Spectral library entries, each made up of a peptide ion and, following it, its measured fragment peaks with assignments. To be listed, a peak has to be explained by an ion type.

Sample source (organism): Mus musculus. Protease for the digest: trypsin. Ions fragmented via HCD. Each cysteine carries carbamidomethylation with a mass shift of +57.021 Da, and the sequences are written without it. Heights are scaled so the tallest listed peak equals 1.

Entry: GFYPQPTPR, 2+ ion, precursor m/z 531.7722
74.061, 0.05 [Imm-T]
84.045, 0.11 [Imm-Q-NH3]
101.071, 0.12 [Imm-Q]
120.081, 0.24 [Imm-F]
129.113, 0.05 [Imm-R]
136.076, 1.00 [Imm-Y]
175.119, 0.58 [y1]
177.102, 0.13 [a2]
205.097, 0.11 [b2]
272.172, 0.08 [y2]
348.194, 0.16 [y6 2+]
470.271, 0.32 [y4]
695.384, 0.44 [y6]
Posterior probability: 98%